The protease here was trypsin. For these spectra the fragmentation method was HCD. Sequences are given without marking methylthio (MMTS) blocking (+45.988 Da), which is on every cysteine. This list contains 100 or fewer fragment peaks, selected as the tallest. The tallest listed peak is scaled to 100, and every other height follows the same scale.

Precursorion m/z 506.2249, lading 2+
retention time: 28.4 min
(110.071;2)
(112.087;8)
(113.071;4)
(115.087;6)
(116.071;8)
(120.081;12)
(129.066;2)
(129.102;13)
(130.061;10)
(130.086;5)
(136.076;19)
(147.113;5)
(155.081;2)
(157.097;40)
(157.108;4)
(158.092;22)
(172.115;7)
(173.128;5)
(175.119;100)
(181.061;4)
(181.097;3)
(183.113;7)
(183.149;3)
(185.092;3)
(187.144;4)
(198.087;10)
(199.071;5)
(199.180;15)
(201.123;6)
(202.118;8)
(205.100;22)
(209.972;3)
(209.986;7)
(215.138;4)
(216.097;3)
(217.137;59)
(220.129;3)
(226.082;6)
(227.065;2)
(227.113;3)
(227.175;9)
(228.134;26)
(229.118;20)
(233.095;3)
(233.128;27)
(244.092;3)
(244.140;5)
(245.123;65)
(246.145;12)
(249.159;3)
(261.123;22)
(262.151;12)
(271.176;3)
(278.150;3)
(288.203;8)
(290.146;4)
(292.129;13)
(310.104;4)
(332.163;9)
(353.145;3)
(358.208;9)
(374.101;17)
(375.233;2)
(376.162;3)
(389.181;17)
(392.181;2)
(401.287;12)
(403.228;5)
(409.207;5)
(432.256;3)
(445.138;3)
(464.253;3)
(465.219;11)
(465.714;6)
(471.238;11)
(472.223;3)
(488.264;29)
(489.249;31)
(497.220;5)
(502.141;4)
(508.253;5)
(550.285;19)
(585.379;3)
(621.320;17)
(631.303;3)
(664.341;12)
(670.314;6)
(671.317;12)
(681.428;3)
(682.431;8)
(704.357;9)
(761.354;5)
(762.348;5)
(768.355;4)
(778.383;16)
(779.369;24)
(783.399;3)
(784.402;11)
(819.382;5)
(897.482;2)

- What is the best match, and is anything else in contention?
  1) QDM[+15.9949]ACLIR, 99%

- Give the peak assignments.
  imm. R-NH3 = 112.087 | y1-H2O = 157.108 | y1-NH3 = 158.092 | y1 = 175.119 | a2 = 216.097 | b2-H2O = 226.082 | b2-NH3 = 227.065 | b2 = 244.092 | y2-NH3 = 271.176 | y2 = 288.203 | b3-NH3 = 374.101 | y3 = 401.287 | b4-NH3 = 445.138 | parent-H2O++ = 497.220 | y4 = 550.285 | y5 = 621.320 | y6-CH4SO = 704.357 | y6 = 768.355 | y7-CH4SO = 819.382

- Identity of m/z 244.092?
  What appears at m/z 244.092 is b2, namely the first 2 residues (QD), charge 1+.

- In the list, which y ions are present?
  y1, y2, y3, y4, y5 and y6.